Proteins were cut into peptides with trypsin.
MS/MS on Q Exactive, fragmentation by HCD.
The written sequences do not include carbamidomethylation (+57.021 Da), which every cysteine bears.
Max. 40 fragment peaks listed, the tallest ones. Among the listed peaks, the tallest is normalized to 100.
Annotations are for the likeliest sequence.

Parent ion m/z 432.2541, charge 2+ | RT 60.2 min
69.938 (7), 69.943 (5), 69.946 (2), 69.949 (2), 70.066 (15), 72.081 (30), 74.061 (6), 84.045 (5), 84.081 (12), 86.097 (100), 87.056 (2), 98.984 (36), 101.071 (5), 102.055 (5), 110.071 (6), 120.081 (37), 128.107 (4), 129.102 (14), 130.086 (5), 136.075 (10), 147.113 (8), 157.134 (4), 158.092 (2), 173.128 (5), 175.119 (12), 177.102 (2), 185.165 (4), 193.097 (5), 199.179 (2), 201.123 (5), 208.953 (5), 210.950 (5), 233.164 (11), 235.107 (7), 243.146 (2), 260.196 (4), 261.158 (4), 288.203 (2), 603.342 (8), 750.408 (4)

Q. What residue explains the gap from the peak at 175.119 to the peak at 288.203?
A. That is a gap of 113.084, so it matches leucine or isoleucine (L/I) (residue mass 113.084).

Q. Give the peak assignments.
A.
mz,ion
86.097,immonium L/I
120.081,immonium F
175.119,y1
233.164,a2
603.342,y5
201.123,SL internal
173.128,SL-CO internal
261.158,b2
750.408,y6
158.092,y1-NH3
288.203,y2
243.146,b2-H2O

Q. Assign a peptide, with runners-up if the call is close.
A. LFLDSLR (confidence 95%)

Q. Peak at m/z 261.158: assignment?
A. At m/z 261.158: b2, corresponding to the first 2 residues (LF), charge 1+.

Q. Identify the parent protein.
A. Neurofibromin (NF1, P21359), residues 298 to 304; the same sequence is also encoded elsewhere (other genes: 2).

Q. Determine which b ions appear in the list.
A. b2.

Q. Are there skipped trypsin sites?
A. There are none.